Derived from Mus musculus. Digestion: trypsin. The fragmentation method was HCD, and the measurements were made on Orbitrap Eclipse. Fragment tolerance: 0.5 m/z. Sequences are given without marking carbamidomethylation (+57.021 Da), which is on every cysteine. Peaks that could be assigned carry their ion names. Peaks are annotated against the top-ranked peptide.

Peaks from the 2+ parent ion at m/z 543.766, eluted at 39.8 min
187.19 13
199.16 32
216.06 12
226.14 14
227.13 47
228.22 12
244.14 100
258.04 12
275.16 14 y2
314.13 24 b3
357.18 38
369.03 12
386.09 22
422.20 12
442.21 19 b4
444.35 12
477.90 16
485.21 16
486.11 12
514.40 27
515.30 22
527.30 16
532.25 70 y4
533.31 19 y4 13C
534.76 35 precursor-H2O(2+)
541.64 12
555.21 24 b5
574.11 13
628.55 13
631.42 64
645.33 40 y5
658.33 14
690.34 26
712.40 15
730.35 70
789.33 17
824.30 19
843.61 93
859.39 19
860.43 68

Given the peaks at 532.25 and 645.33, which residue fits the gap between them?
A residue mass of 113.08, that of leucine or isoleucine (L/I), matches the observed gap of 113.08.

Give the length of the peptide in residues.
The peptide has 9 residues.

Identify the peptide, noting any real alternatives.
(-17.03)-QAMQIQEQK, probability 98%

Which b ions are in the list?
b3, b4 and b5.

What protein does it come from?
Structural maintenance of chromosomes protein 4 (Smc4, Q8CG47), residues 787 to 795.

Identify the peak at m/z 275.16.
mz=275.16; ion=y2; description=the last 2 residues (QK), charge 1+

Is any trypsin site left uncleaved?
No site was missed.